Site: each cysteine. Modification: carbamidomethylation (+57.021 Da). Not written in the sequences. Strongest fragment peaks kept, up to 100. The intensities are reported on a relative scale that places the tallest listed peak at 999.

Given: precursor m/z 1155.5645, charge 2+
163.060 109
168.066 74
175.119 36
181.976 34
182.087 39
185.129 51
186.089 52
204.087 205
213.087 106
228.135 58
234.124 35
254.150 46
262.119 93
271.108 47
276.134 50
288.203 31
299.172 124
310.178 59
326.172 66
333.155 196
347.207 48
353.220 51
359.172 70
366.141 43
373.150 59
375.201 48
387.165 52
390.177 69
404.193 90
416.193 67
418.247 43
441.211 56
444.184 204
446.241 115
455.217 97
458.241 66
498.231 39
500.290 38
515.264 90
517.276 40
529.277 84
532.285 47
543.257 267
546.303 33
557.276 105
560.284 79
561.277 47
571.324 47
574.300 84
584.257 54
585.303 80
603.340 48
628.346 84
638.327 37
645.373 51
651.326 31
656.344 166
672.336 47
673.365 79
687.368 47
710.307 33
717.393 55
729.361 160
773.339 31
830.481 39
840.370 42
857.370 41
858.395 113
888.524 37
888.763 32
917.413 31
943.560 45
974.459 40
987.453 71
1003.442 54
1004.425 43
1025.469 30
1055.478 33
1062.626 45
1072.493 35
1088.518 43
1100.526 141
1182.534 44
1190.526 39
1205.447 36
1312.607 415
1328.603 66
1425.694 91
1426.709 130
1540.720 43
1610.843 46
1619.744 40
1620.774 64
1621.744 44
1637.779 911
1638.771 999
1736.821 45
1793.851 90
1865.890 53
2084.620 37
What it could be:
1. IANFAGVPDIPDLEEGSFQYK (90%)
Mods: none | Molecular formula: C106H156N24O34 | Precursor mass error: -3.1 ppm | Bond coverage: 16 of 20 | Measured neutral mass: 2309.114 Da | Residues the ladder does not order: I1-A2, P11-D12, F18-Q19, Y20-K21
Identified fragments: b2 (185.13) | int(AN) (186.09) | int(PD) (213.09) | int(AGV) (228.14) | int(NF-CO) (234.12) | int(GVP) (254.15) | int(NF) (262.12) | int(FQ) (276.13) | b3 (299.17) | y2 (310.18) | int(PDI) (326.17) | int(ANF) (333.16) | int(FAGV) (375.20) | int(NFAG) (390.18) | int(ANFA) (404.19) | a4 (418.25) | b4 (446.24) | int(PDLE) (455.22) | b5 (517.28) | a6 (546.30) | b6-NH3 (557.28) | b6 (574.30) | int(PDLEE) (584.26) | y4 (585.30) | a7 (645.37) | b7-NH3 (656.34) | y5 (672.34) | b7 (673.37) | y6 (729.36) | y7 (858.40) | y8 (987.45) | y9 (1100.53) | y11 (1312.61) | y12 (1425.69) | y12 isotope (1426.71) | y13 (1540.72) | y14-H2O (1619.74) | b16-H2O (1620.77) | y14 (1637.78) | y14 isotope (1638.77) | y15 (1736.82) | y16 (1793.85)

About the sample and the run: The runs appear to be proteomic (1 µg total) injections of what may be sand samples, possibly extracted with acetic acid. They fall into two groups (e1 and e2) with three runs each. Proteins were subjected to digestion with trypsin. These are HCD spectra.